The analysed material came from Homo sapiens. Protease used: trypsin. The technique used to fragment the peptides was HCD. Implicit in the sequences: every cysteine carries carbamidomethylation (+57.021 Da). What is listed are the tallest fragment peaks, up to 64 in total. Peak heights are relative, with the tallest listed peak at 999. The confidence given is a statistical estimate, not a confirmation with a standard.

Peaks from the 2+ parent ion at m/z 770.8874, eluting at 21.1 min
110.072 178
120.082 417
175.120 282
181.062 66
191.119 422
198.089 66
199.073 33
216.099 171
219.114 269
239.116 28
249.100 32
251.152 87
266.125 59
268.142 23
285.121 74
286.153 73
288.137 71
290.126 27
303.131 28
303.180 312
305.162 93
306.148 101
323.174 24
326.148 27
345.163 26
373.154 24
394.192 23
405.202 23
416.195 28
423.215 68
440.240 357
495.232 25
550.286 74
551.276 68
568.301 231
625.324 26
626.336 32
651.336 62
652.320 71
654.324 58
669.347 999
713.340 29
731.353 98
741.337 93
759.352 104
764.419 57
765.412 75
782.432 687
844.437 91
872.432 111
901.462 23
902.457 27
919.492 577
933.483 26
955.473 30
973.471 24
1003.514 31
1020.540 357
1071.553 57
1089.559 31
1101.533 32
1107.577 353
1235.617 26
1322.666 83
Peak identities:
mz,ion
175.120,y1 +R
303.180,y2 +Q
440.240,y3 +H
568.301,y4 +Q
669.347,y5 +T
782.432,y6 +L
919.492,y7 +H
1020.540,y8 +T
1107.577,y9 +S
1322.666,y11 +SQ
219.114,b2 +AF
306.148,b3 +S
759.352,b7
872.432,b8 +L
1101.533,b10 +TQ
551.276,b10++
286.153,y2-NH3
423.215,y3-NH3
550.286,y4-H2O
651.336,y5-H2O
652.320,y5-NH3
764.419,y6-H2O
765.412,y6-NH3
902.457,y7-NH3
1003.514,y8-NH3
1089.559,y9-H2O
288.137,b3-H2O
416.195,b4-H2O
741.337,b7-H2O
955.473,b9-H2O
191.119,a2
731.353,a7
844.437,a8
198.089,int SQ-H2O
216.099,int SQ
239.116,int TH
251.152,int HL
266.125,int QH
285.121,int SQS-H2O
303.131,int SQS
326.148,int STH
495.232,int TQHQ
110.072,imm(H)
120.082,imm(F)
Top hit: AFSQSTHLTQHQR
P(correct): 0.99
Calculated monoisotopic mass: 1539.7542 Da | Backbone bonds with an ion: 11 of 12 | Protein match: Zinc finger and SCAN domain-containing protein 22 (ZSCAN22, P10073) | Observed mass: 1539.760 Da | Stretches of unproven order: A1-F2